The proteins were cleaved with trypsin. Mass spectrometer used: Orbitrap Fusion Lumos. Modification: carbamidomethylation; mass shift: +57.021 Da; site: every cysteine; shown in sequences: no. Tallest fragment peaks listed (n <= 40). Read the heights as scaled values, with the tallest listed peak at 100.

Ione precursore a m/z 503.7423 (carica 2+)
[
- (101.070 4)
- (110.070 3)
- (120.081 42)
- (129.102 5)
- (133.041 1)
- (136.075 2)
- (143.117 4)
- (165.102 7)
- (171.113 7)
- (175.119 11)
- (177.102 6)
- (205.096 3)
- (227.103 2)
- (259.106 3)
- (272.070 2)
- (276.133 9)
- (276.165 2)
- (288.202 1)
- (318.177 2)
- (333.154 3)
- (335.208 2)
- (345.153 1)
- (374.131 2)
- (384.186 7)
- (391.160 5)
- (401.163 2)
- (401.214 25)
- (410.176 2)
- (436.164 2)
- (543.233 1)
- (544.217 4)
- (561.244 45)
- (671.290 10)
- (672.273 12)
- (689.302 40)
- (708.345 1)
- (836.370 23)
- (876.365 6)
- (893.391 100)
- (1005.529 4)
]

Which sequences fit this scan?
IGFQCPER, confident

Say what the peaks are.
y7 at 893.391 | y4 at 561.244 | imm F at 120.081 | y5 at 689.302 | y3 at 401.214 | y6 at 836.370 | y5-NH3 at 672.273 | y1 at 175.119 | y5-H2O at 671.290 | int(FQ) at 276.133 | b2 at 171.113 | y3-NH3 at 384.186 | int(GF-CO) at 177.102 | y7-NH3 at 876.365 | a2 at 143.117 | imm Q at 101.070 | y4-NH3 at 544.217 | int(GF) at 205.096 | int(GFQ) at 333.154 | b3 at 318.177 | int(PE) at 227.103 | y6-NH3^2+ at 410.176 | int(FQC) at 436.164 | y5^2+ at 345.153 | imm C(cam) at 133.041 | y4-H2O at 543.233

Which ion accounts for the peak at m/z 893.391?
m/z 893.391: y7, the last 7 residues (GFQCPER), charge 1+.

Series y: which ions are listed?
y1, y3, y4, y5, y6 and y7.

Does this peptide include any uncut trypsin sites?
Count: 0.